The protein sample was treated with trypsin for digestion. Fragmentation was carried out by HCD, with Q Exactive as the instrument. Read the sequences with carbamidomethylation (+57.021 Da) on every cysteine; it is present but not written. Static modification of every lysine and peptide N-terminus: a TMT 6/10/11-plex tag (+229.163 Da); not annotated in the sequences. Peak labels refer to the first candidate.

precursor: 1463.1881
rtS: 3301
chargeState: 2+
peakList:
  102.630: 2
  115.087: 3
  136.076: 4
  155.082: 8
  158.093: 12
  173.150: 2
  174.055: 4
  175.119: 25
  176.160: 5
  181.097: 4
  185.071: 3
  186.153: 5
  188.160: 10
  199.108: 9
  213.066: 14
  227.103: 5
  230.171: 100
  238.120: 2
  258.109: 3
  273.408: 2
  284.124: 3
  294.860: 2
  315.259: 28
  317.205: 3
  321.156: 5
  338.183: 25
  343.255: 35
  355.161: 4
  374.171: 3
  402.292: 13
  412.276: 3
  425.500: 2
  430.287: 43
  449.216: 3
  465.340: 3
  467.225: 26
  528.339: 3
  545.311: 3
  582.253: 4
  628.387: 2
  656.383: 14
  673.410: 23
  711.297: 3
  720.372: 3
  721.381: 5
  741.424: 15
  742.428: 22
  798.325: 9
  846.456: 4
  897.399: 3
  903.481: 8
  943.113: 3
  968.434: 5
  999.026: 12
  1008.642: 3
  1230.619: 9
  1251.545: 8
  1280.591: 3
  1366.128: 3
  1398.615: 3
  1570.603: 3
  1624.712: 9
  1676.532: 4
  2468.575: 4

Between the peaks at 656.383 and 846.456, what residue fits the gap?
Here the gap is 190.073, a match for tryptophan (W) with oxidation to kynurenine with its residue mass of 190.074.

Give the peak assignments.
175.119 = y1+ | 338.183 = y2+ | 467.225 = y3+ | 582.253 = y4+ | 711.297 = y5+ | 798.325 = y6+ | 897.399 = y7+ | 968.434 = y8+ | 1251.545 = y11+ | 1398.615 = y12+ | 1624.712 = y14+ | 343.255 = b1+ | 430.287 = b2+ | 656.383 = b4+ | 846.456 = b5+ | 903.481 = b6+ | 1230.619 = b9+ | 158.093 = y1-NH3+ | 321.156 = y2-NH3+ | 449.216 = y3-H2O+ | 412.276 = b2-H2O+ | 315.259 = a1+ | 402.292 = a2+ | 628.387 = a4+ | 155.082 = internal GP | 181.097 = internal PT-H2O | 199.108 = internal PT | 227.103 = internal PE | 258.109 = internal GEA | 284.124 = internal PGE | 355.161 = internal PGEA | 374.171 = internal PEF | 136.076 = immonium Y | 230.171 = tag ion

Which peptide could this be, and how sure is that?
LSPEW[+3.9949]GPTEAPEFPGEAVSEDEYR
Confidence: 90%

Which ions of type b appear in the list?
b1, b2, b4, b5, b6 and b9.